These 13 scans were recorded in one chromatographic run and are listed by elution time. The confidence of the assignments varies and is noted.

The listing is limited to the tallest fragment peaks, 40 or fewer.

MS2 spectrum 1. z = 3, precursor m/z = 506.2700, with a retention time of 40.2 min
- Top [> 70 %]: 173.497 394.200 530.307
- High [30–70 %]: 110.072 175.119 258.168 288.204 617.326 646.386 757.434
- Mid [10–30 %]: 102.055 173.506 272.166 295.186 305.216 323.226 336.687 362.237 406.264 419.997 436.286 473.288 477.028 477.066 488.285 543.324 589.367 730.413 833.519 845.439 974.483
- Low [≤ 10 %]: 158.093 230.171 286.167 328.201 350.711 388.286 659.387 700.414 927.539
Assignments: {"y1": 175.119, "y2": 288.204, "y4": 488.285, "y5": 617.326, "y6": 730.413, "y7": 845.439, "y8": 974.483, "b1": 406.264, "b2": 543.324, "b2++": 272.166, "b3++": 336.687, "b4++": 394.200, "y1-NH3": 158.093, "immonium E": 102.055, "immonium H": 110.072, "cleaved tag": 305.216}
ID: [TMTpro]-THEDIEAQ[Deamidated]IR
Posterior probability: 98%

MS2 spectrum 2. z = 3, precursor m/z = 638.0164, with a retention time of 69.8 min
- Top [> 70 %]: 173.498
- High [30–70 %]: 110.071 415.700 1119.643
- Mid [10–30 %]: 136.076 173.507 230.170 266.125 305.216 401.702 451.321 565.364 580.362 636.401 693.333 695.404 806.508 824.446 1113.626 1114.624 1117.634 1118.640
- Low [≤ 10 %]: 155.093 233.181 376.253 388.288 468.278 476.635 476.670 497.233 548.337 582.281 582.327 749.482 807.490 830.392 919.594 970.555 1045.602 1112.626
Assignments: {"y1": 451.321, "y2": 565.364, "y3": 636.401, "y4": 749.482, "y5": 806.508, "y6": 919.594, "b2": 266.125, "b6": 693.333, "b7": 830.392, "b7++": 415.700, "b8++": 497.233, "b10++": 582.281, "y2-NH3": 548.337, "immonium H": 110.071, "immonium Y": 136.076, "cleaved tag": 305.216}
ID: HQAQIDHYLGLANK[TMTpro]
Posterior probability: 99%

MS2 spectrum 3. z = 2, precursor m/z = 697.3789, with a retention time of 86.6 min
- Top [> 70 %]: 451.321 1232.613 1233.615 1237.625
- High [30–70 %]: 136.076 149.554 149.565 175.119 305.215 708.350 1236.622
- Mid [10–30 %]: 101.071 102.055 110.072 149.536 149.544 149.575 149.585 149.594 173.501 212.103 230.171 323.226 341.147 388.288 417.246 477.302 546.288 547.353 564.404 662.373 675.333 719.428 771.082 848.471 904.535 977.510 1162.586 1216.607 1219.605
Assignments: {"y1": 175.119, "y3": 417.246, "y4": 546.288, "y5": 675.333, "b2": 477.302, "b4": 719.428, "b5": 848.471, "b6": 977.510, "immonium E": 102.055, "cleaved tag": 305.215}
ID: [TMTpro]-TALEEEIER
Posterior probability: 99%

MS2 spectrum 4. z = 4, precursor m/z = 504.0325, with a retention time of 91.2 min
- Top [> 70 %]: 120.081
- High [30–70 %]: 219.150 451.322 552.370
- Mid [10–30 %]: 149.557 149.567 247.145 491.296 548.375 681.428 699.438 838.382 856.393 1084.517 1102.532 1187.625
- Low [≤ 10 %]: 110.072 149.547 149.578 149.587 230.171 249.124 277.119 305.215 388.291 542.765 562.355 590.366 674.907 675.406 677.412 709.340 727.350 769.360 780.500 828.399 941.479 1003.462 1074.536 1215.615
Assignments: {"y1": 451.322, "y2": 552.370, "y3": 699.438, "b2": 247.145, "b10": 1102.532, "b11": 1215.615, "y3-H2O": 681.428, "y4-H2O": 780.500, "b10-H2O": 1084.517, "b10-H2O++": 542.765, "a2": 219.150, "a10": 1074.536, "a11": 1187.625, "int. FT": 249.124, "int. FE": 277.119, "immonium F": 120.081, "cleaved tag": 305.215}
ID: VFEGNRPTNSIVFTK[TMTpro]
Posterior probability: 90%

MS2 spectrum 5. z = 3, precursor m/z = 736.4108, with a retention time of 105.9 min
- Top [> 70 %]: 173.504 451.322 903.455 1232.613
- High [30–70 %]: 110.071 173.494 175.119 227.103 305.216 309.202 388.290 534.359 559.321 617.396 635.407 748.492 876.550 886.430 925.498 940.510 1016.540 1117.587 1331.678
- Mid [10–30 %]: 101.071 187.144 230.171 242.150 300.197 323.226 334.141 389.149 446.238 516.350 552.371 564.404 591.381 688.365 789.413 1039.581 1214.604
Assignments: {"y1": 175.119, "y4": 446.238, "y5": 559.321, "y6": 688.365, "y7": 789.413, "y8": 903.455, "y9": 1016.540, "y10": 1117.587, "y11": 1232.613, "y12": 1331.678, "b2": 534.359, "b3": 635.407, "b4": 748.492, "b5": 876.550, "y8-NH3": 886.430, "y11-H2O": 1214.604, "b2-H2O": 516.350, "b3-H2O": 617.396, "b3-H2O++": 309.202, "int. LQ": 242.150, "immonium Q": 101.071, "cleaved tag": 305.216}
ID: K[TMTpro]TTLQVDTLNTELAAER
Posterior probability: 95%

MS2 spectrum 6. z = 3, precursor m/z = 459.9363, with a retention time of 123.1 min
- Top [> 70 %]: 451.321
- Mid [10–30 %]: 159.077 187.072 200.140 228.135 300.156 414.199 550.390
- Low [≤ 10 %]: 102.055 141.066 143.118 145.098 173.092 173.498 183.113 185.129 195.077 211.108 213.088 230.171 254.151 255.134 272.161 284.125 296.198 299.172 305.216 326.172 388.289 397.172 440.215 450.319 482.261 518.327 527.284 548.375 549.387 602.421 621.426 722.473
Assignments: {"y1": 451.321, "y2": 550.390, "y3": 621.426, "y4": 722.473, "b2": 187.072, "b3": 300.156, "b4": 414.199, "b5": 527.284, "b4-NH3": 397.172, "a2": 159.077, "a3": 272.161, "int. TA-CO": 145.098, "int. TA": 173.092, "int. AL": 185.129, "int. LN-CO": 200.140, "int. LN": 228.135, "int. ALN": 299.172, "immonium E": 102.055, "cleaved tag": 305.216}
ID: DALNIETAVK[TMTpro]
Posterior probability: 99%

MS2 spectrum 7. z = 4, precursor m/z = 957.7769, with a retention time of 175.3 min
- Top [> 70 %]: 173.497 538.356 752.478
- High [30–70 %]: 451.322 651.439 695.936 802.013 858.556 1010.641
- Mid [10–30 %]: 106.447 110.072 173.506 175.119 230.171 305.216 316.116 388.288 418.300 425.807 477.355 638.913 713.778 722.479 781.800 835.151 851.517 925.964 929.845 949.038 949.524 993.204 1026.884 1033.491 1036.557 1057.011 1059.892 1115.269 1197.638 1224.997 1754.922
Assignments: {"y1": 451.322, "y2": 538.356, "y3": 651.439, "y4": 722.479, "y5": 851.517, "y9": 1197.638, "b1": 418.300, "b2++": 425.807, "b6++": 638.913, "b7++": 695.936, "b8++": 752.478, "b9++": 802.013, "b10++": 858.556, "y6-NH3": 949.524, "int. DEA": 316.116, "immonium H": 110.072, "cleaved tag": 305.216}
ID: [TMTpro]-IK[TMTpro]PVTENLVLPSHTGFC[Carbamidomethyl]QSSGDEALSK[TMTpro] selected as M+1
Posterior probability: 95%
Next best: [TMTpro]-IK[TMTpro]PVTENLVLPSHTGFC[Carbamidomethyl]Q[Deamidated]SSGDEALSK[TMTpro] - 5%

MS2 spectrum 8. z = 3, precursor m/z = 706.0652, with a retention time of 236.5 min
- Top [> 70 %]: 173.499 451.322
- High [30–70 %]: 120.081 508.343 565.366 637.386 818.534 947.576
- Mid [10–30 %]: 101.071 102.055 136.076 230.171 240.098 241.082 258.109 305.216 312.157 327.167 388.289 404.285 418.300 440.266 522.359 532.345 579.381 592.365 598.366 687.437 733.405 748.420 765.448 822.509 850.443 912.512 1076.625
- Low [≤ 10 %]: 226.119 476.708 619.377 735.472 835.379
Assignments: {"y1": 451.322, "y2": 508.343, "y3": 637.386, "y4": 765.448, "y5": 912.512, "b1": 418.300, "b3": 592.365, "b5": 818.534, "b6": 947.576, "b7": 1076.625, "y3-H2O": 619.377, "y4-NH3": 748.420, "b4-H2O": 687.437, "int. EQ-H2O": 240.098, "int. EQ": 258.109, "immonium Q": 101.071, "immonium E": 102.055, "immonium F": 120.081, "cleaved tag": 305.216}
ID: [TMTpro]-ISSLLEEQFQQ[Deamidated]GK[TMTpro]
Posterior probability: 99%

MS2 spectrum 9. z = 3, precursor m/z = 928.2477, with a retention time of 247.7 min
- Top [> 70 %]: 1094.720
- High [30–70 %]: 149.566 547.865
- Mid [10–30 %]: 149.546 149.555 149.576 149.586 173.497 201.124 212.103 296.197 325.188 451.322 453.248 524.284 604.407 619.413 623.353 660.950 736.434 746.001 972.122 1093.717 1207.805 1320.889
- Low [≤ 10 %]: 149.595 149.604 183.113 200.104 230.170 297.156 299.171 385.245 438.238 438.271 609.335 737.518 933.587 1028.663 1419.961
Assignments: {"y1": 451.322, "b1": 737.518, "b4": 1094.720, "b4++": 547.865, "b5": 1207.805, "b5++": 604.407, "b6": 1320.889, "b6++": 660.950}
ID: [TMTpro]-K[TMTpro]LMLILAFNEK[TMTpro]DK[TMTpro] selected as M+3
Posterior probability: 60%
Next best: [TMTpro]-K[TMTpro]LMLILAFN[Deamidated]EK[TMTpro]DK[TMTpro] selected as M+2 - 5%

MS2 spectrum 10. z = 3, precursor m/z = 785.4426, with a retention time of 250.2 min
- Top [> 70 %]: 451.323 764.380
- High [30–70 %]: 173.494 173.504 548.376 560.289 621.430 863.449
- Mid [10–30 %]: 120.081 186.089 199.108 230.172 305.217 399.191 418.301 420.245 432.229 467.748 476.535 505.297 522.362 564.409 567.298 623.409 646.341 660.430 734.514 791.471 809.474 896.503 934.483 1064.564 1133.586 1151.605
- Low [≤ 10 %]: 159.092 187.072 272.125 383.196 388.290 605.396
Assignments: {"y1": 451.323, "y2": 564.409, "y3": 621.430, "y4": 734.514, "b3": 660.430, "b4": 791.471, "b7": 1064.564, "b8": 1151.605, "b8-H2O": 1133.586, "int. AEA": 272.125, "int. PTAE": 399.191, "cleaved tag": 305.217}
ID: [TMTpro]-ELLMN[Deamidated]GTSPTAEAIGLK[TMTpro]
Posterior probability: 95%

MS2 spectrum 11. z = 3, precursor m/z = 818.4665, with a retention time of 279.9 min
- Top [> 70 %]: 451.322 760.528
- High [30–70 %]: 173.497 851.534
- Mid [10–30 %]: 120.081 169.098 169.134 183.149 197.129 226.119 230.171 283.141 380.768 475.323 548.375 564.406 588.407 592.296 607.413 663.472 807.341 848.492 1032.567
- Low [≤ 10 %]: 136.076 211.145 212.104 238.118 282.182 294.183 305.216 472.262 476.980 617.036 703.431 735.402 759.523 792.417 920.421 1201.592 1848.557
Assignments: {"y1": 451.322, "y2": 564.406, "y3": 663.472, "y4": 760.528, "y4++": 380.768, "b8": 807.341, "b9": 920.421, "b12": 1201.592, "int. IPA": 282.182, "int. PAN": 283.141, "cleaved tag": 305.216}
ID: TSSTDLSDIPALPANPIPVIK[TMTpro]
Posterior probability: 90%

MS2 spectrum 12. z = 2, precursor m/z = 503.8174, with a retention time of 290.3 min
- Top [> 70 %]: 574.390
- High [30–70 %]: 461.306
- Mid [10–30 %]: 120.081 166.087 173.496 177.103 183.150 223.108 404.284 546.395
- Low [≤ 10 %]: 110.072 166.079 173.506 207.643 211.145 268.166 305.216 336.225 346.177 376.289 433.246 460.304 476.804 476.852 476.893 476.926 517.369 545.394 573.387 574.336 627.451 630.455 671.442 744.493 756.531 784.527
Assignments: {"y1": 166.087, "y2": 223.108, "y4": 433.246, "b1": 404.284, "b2": 461.306, "b3": 574.390, "b4": 671.442, "b5": 784.527, "a1": 376.289, "a3": 546.395, "a5": 756.531, "int. LP-CO": 183.150, "int. LP": 211.145, "int. GLP": 268.166, "immonium F": 120.081, "cleaved tag": 305.216}
ID: [TMTpro]-VGLPIGF
Posterior probability: 99%

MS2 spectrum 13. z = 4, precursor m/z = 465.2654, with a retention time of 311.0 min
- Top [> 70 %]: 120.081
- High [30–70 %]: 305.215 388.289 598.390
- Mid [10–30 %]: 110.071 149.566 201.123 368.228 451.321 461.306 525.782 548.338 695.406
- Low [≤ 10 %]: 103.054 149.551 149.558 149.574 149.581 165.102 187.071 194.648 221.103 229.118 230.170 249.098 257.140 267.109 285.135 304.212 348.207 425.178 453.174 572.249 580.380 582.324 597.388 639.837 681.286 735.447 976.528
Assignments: {"y1": 451.321, "y2": 598.390, "y3": 735.447, "y3++": 368.228, "y6++": 525.782, "y7++": 582.324, "y8++": 639.837, "b2": 580.380, "b3": 695.406, "b3++": 348.207, "int. GE": 187.071, "int. DL-CO": 201.123, "int. DL": 229.118, "int. EH-H2O": 249.098, "int. HF-CO": 257.140, "int. EH": 267.109, "int. HF": 285.135, "int. GEEH": 453.174, "int. K[TMTpro]D": 548.338, "immonium H": 110.071, "immonium F": 120.081, "cleaved tag": 305.215}
ID: FK[TMTpro]DLGEEHFK[TMTpro]
Posterior probability: 99%

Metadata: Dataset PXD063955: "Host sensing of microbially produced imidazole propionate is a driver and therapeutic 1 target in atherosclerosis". This one is from Mus musculus. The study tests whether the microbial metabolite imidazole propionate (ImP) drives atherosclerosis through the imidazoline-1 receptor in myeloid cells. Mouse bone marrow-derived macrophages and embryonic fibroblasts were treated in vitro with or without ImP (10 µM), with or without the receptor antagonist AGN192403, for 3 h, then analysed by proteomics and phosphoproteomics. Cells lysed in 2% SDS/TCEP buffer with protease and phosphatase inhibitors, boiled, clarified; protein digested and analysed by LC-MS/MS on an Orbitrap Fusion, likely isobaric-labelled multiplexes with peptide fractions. The digest was prepared with trypsin. Spectra were acquired by HCD fragmentation; the instrument was Orbitrap Fusion.